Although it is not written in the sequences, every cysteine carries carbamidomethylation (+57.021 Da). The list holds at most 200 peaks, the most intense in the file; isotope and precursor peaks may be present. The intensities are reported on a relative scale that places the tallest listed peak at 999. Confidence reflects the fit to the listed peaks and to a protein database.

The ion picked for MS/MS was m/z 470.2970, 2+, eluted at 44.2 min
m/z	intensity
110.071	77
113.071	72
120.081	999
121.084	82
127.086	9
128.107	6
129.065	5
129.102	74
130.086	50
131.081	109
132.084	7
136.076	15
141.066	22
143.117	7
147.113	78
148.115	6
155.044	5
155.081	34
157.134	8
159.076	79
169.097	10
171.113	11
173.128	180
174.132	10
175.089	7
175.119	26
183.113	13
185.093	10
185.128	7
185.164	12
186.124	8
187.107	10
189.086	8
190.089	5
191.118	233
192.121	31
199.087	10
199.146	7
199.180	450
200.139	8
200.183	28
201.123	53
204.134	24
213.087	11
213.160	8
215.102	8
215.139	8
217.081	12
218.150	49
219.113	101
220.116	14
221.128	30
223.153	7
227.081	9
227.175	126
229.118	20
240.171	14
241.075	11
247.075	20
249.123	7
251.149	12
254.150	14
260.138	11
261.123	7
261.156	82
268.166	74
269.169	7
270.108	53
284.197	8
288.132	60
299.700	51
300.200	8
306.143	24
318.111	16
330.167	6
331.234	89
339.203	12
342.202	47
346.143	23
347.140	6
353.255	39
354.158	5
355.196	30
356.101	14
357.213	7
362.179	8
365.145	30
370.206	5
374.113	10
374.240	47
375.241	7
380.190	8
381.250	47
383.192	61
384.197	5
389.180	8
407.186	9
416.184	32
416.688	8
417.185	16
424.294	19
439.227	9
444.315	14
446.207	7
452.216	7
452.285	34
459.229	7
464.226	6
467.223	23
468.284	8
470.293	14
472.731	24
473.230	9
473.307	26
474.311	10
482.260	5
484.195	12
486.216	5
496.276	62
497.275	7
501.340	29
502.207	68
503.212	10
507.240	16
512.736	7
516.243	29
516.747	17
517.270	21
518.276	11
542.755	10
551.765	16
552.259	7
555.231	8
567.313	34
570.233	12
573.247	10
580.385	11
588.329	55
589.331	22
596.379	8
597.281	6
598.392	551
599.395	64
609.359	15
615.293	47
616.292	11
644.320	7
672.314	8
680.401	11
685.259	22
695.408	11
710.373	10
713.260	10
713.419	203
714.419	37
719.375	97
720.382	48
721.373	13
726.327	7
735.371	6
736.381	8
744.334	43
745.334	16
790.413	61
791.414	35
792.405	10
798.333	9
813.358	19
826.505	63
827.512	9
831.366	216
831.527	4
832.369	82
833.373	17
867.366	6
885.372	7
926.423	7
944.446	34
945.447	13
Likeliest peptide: LLDPGIIAK
Match probability: 99%
Other possibilities: none in contention
Modified residues: none
Formula: C44H78N10O12
Calculated mass: 938.5801 Da
Mass error: -0.7 ppm
Matched intensity: 36%
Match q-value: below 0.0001
Protein: U8 snoRNA-decapping enzyme (Nudt16, Q6P3D0)
Organism: Mus musculus
Observed mass: 938.579 Da
Residues the ladder does not order: none
Peaks accounted for: 147.113 [y1], 218.150 [y2], 331.234 [y3], 444.315 [y4], 501.340 [y5], 598.392 [y6], 299.700 [y6^2], 713.419 [y7], 357.213 [y7^2], 826.505 [y8], 227.175 [b2], 342.202 [b3], 496.276 [b5], 609.359 [b6], 129.102 [y1-H2O], 130.086 [y1-NH3], 200.139 [y2-H2O], 201.123 [y2-NH3], 695.408 [y7-H2O], 199.180 [a2], 468.284 [a5], 470.293 [p^2], 268.166 [int PGI], 270.108 [int DPG], 284.197 [int GII], 381.250 [int PGII], 383.192 [int LDPG], 452.285 [int PGIIA], 148.115 [y1 13C], 200.183 [a2 13C], 269.169 [int PGI 13C], 300.200 [y6^2 13C], 384.197 [int LDPG 13C], 599.395 [y6 13C], 714.419 [y7 13C], 827.512 [y8 13C]
Another precursor seems to contribute: FAMDVIGGK [z=2] - 204.134 [y2], 219.113 [b2], 261.156 [y3], 374.240 [y4], 473.307 [y5], 719.375 [y7], 790.413 [y8]

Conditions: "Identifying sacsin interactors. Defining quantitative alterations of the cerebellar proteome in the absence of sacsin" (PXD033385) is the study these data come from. Species in the dataset: Homo sapiens and Mus musculus. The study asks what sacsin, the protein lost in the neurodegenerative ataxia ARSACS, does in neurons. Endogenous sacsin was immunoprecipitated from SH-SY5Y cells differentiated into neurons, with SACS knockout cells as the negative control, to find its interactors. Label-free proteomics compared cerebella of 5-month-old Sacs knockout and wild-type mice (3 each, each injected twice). Sample details: strain: C57BL/6; material: cerebellum; genotype: Sacs knockout; extract: whole tissue lysate (8 M urea); method: Orbitrap Exploris 480. The proteins had been digested by trypsin. The peptide ions were fragmented by HCD.